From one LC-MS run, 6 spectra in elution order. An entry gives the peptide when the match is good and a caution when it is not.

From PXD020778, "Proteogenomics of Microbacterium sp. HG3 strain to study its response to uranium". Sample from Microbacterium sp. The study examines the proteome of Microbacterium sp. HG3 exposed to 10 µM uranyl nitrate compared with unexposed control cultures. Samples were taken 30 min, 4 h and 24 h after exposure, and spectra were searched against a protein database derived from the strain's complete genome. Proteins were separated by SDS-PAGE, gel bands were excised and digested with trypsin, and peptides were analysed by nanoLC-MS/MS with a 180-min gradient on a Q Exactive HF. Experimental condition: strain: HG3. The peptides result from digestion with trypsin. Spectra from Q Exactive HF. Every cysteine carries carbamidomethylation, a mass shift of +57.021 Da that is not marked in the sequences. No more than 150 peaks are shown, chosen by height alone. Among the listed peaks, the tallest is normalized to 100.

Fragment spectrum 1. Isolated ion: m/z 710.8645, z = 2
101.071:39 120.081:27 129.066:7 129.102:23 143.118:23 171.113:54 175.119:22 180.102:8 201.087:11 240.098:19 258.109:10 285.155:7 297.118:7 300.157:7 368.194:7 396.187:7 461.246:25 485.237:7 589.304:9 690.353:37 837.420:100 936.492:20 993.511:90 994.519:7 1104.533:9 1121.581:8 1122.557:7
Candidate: VAQ[+0.9840]QGVFTQGSAAR (confidence 90%); else VAQQ[+0.9840]GVFTQGSAAR (confidence 5%)
Assignments for the leading candidate:
* 101.071 = immonium Q
* 120.081 = immonium F
* 143.118 = a2
* 171.113 = b2
* 175.119 = y1
* 201.087 = internal AQ[+0.9840]
* 258.109 = internal Q[+0.9840]Q
* 285.155 = internal QGV
* 300.157 = b3
* 461.246 = y5
* 485.237 = b5
* 589.304 = y6
* 690.353 = y7
* 837.420 = y8
* 936.492 = y9
* 993.511 = y10
* 994.519 = y10 iso1
* 1104.533 = b11
* 1121.581 = y11

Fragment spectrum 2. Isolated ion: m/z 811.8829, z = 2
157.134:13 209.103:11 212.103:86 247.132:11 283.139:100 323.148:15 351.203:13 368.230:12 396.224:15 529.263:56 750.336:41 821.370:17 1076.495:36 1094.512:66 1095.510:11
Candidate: HANPCGIATTAPNALD (confidence 90%)
Assignments:
* 209.103 = b2
* 212.103 = internal NP
* 247.132 = y2
* 283.139 = internal ANP
* 323.148 = b3
* 396.224 = internal PNAL
* 529.263 = y5
* 750.336 = b7
* 821.370 = b8
* 1076.495 = b11-H2O
* 1094.512 = b11
* 1095.510 = b11 iso1

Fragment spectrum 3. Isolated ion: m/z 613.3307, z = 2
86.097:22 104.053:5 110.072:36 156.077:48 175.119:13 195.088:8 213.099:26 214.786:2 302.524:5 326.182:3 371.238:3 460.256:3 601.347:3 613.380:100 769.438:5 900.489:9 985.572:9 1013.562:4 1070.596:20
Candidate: RSMIIPAMLGH (confidence 99%)
Assignments:
* 86.097 = immonium L/I
* 104.053 = immonium M
* 110.072 = immonium H
* 156.077 = y1
* 195.088 = y2-H2O
* 213.099 = y2
* 326.182 = y3
* 601.347 = b5
* 769.438 = b7
* 900.489 = b8
* 985.572 = a9
* 1013.562 = b9
* 1070.596 = b10

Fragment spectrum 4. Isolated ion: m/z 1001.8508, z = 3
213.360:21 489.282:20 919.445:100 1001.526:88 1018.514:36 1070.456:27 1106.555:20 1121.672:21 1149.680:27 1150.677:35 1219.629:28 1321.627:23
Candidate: LQQAGRPLVSVGPYSEGSSAVSIDDTAAAR isolated at M+1 (confidence 60%)
Assignments:
* 489.282 = y5
* 919.445 = y9
* 1018.514 = y10
* 1121.672 = a11
* 1149.680 = b11
* 1150.677 = b11 iso1

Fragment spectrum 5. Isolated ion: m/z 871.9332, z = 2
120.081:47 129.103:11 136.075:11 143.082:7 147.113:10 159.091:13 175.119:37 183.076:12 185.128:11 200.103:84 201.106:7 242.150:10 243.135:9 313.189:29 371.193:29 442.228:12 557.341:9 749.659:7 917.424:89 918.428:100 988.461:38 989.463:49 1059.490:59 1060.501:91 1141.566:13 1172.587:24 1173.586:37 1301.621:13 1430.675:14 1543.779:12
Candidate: AQLEQ[+0.9840]IAAPGSEWWR (confidence 95%)
Assignments:
* 143.082 = internal AA
* 159.091 = immonium W
* 175.119 = y1
* 183.076 = b2-NH3
* 185.128 = internal IA
* 200.103 = b2
* 201.106 = b2 iso1
* 242.150 = internal QL
* 243.135 = internal LE
* 313.189 = b3
* 371.193 = internal QLE
* 442.228 = b4
* 917.424 = y7
* 918.428 = y7 iso1
* 988.461 = y8
* 1059.490 = y9
* 1172.587 = y10
* 1301.621 = y11
* 1430.675 = y12
* 1543.779 = y13

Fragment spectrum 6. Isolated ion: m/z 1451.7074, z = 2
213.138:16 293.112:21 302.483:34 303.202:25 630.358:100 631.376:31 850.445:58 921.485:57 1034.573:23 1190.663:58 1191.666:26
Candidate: EYIGSIDAGFQDAMN[+0.9840]VGVLAGYPMVGVK (confidence 45%); else EYIGSIDAGFQDAMNVGVLAGYPMVGVK isolated at M+1 (confidence 30%); else EYIGSIDAGFQ[+0.9840]DAMNVGVLAGYPMVGVK (confidence 15%)
Assignments for the leading candidate:
* 293.112 = b2
* 303.202 = y3
* 630.358 = y6
* 850.445 = y8
* 921.485 = y9
* 1034.573 = y10
* 1190.663 = y12
* 1191.666 = y12 iso1